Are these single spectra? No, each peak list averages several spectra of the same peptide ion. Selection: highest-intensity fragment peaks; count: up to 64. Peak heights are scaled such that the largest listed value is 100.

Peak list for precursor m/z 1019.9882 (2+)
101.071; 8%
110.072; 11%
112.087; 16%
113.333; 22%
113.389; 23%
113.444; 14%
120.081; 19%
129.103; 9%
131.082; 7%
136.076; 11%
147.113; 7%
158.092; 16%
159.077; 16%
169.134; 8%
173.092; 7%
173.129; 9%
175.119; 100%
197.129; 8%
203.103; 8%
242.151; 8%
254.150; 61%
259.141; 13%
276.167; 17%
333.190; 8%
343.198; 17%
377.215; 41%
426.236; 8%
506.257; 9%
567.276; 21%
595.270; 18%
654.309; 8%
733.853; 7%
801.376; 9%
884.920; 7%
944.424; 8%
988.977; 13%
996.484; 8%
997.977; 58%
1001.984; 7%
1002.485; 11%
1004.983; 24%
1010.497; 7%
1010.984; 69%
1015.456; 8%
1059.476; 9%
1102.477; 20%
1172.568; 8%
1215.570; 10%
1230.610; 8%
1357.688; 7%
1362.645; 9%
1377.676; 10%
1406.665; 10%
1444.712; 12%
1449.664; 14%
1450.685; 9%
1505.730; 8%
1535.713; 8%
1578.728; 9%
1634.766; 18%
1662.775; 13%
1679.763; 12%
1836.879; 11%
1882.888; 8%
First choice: ASLATESFISAASFQETTR plus a sodium ion in place of a proton (+21.982 Da), site not determined
How sure: 99%
Runners-up: nothing close
Protein: DNA-directed RNA polymerase subunit beta' (rpoC, P0A8T7)
Position in protein: 1312-1330
Ion assignments: 101.071 [Q immonium]; 112.087 [R-NH3 immonium]; 120.081 [F immonium]; 131.082 [a2]; 158.092 [y1-NH3]; 159.077 [b2]; 173.092 [internal AT]; 175.119 [y1]; 203.103 [internal TT]; 254.150 [b3-H2O]; 259.141 [y2-NH3]; 276.167 [y2]; 343.198 [b4]; 377.215 [y3]; 426.236 [b5-H2O]; 506.257 [y4]; 567.276 [a6]; 595.270 [b6]; 1010.497 [y9]; 1010.984 [parent-H2O++]; 1357.688 [y12]; 1444.712 [y13]; 1634.766 [a16]; 1662.775 [b16]; 1679.763 [y15-NH3]

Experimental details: The sample material stems from Escherichia coli. The spectra were recorded with HCD fragmentation.